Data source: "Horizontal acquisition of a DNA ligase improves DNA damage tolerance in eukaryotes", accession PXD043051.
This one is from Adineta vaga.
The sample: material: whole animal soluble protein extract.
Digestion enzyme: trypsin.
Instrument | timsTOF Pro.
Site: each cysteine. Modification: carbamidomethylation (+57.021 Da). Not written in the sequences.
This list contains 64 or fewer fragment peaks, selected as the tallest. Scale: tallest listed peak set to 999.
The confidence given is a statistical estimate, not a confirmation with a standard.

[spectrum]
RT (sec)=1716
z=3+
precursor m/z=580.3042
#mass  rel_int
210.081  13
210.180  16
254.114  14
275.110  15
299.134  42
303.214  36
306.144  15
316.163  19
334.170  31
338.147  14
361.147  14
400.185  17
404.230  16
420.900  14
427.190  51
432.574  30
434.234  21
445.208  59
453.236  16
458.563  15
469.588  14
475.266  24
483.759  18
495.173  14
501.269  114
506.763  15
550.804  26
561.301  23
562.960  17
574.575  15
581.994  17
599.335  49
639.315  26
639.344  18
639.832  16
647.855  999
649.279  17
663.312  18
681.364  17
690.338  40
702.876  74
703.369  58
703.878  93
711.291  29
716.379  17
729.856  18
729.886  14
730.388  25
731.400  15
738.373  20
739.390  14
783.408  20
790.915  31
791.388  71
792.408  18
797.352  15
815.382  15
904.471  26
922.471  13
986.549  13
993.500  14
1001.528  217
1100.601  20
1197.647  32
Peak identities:
- 303.214: y2 +KR
- 561.301: y4 +EE
- 690.338: y5 +E
- 791.388: y6 +T
- 904.471: y7 +L
- 1001.528: y8 +P
- 501.269: y8^2
- 1100.601: y9 +V
- 550.804: y9^2
- 1197.647: y10 +P
- 599.335: y10^2
- 647.855: y11^2 +P
- 790.915: y14^2 +SAQ
- 445.208: b5
- 639.315: b7 +PP
- 738.373: b8 +V
- 639.344: y11-NH3^2
- 702.876: y12-H2O^2
- 703.369: y12-NH3^2
- 299.134: b4-H2O
- 427.190: b5-H2O
Proposed peptide: SASAQPPVPLTEEEKR, 0.99
Calculated mass: 1737.8897 Da
Intensity explained: 71%
Cleavages seen: 10 of 15
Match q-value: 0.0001
Measured neutral mass: 1737.891 Da
Stretches of unproven order: S1-A2, S3-Q5, K15-R16